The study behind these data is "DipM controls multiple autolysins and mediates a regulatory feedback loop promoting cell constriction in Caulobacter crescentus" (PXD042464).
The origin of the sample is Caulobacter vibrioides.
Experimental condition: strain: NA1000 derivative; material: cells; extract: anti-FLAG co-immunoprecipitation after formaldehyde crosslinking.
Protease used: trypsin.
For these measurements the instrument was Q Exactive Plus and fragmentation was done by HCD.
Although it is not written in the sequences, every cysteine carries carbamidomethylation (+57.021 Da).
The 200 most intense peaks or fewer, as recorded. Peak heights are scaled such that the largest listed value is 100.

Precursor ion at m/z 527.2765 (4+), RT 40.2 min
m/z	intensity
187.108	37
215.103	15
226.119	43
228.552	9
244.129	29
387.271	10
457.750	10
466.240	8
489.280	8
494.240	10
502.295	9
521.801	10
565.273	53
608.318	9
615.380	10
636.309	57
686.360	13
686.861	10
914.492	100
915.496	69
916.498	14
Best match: AHDGLAAVDVDKPSDLDLVR [very likely, 90%]
Modified residues: none
Theoretical neutral mass: 2105.0753 Da
Bonds covered: 9 of 19
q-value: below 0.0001
From protein: MobA-like NTP transferase domain protein (CCNA_01211, A0A0H3C7K8)
Species: Caulobacter vibrioides
Neutral mass: 2105.077 Da
Residues the ladder does not order: A1-L5, D9-D11, P13-D15, L18-R20
Ions assigned: 187.108 internal-VD-28, 215.103 internal-VD, 244.129 internal-DK, 387.271 y3, 457.750 y8^2+, 466.240 b10-18^2+, 494.240 b5, 502.295 y4, 521.801 y9^2+, 565.273 b6, 608.318 a7, 615.380 y5, 636.309 b7, 686.360 y12^2+, 686.861 y12^2+ M+1, 914.492 y8, 915.496 y8 M+1, 916.498 y8 M+2